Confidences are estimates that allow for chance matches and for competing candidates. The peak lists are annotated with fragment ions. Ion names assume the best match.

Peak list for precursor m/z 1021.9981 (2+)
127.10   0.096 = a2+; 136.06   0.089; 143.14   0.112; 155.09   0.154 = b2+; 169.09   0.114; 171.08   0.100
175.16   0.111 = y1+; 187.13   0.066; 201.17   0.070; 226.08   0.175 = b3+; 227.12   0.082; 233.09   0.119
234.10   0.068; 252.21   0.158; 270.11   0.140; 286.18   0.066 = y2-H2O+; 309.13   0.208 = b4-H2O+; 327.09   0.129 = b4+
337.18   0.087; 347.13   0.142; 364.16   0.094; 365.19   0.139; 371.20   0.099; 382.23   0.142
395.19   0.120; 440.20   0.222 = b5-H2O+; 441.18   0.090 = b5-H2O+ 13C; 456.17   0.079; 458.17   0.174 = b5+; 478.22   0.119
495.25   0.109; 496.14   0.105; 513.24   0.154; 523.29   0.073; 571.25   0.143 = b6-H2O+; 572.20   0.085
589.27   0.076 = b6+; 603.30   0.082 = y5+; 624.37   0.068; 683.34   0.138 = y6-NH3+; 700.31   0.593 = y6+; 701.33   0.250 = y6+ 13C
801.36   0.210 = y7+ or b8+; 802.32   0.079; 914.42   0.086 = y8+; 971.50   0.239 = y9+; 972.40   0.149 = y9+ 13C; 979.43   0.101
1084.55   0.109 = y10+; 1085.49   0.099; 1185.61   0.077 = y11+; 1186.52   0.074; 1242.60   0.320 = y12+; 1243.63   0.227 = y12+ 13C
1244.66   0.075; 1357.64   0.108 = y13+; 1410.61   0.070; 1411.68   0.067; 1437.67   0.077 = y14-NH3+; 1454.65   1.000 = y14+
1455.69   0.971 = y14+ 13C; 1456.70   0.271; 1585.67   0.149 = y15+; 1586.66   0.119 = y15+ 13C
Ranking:
1. GPATMMPDGTLGLTPPTTER (confidence 0.99)
Formula: C86H143N23O30S2
Backbone bonds with an ion: 14 of 19
From protein: Non-POU domain-containing octamer-binding protein (NONO, Q15233)
Residues: 415-434
Measured neutral mass: 2041.982 Da
Termini: one end was not made by the enzyme
Residues whose order the peaks leave open: G1-P2, L13-T14, P16-E19

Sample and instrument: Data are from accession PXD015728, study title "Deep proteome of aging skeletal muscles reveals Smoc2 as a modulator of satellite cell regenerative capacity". The sample was taken from Homo sapiens. Enzymatic digestion was performed using trypsin. Instrument used: Orbitrap Fusion Lumos. The fragment scans are low resolution (about ±0.5 m/z).